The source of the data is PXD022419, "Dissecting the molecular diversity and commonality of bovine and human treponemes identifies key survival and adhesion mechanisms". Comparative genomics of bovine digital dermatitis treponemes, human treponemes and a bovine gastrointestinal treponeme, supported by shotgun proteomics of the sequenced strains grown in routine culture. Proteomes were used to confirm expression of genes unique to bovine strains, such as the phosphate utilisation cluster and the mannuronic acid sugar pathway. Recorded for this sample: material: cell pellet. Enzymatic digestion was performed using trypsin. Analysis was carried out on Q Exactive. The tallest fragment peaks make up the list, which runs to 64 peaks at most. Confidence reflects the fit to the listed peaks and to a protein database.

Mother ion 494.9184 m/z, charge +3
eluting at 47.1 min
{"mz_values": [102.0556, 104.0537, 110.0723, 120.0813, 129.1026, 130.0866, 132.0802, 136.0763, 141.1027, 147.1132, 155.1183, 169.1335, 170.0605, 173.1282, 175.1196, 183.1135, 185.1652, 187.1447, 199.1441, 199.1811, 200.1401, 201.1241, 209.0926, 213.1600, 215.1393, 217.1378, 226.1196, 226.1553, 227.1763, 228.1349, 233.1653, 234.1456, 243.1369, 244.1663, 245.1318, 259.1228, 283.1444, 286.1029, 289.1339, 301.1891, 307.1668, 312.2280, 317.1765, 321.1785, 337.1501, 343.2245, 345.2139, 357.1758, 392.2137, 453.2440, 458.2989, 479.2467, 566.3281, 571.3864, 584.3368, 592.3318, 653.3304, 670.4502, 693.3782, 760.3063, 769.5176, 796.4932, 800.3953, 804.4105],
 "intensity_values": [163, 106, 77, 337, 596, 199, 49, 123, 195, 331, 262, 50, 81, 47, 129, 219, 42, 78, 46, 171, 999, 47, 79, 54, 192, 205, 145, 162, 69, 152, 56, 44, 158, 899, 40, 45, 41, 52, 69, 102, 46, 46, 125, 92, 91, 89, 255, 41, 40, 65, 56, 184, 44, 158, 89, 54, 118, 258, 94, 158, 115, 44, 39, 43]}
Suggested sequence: MLSSEIETLSASSK - confident, 99%
Mods: none | Molecular formula: C61H107N15O25S | Monoisotopic mass: 1481.7283 Da | Explained intensity: 24% | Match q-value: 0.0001
Fragment ions: 102.0556 is imm. E; 104.0537 is imm. M; 129.1026 is y1-H2O; 130.0866 is y1-NH3; 147.1132 is y1; 217.1378 is a2; 234.1456 is y2; 245.1318 is b2; 321.1785 is y3; 392.2137 is y4; 479.2467 is y5; 592.3318 is y6; 693.3782 is y7; 804.4105 is y8-H2O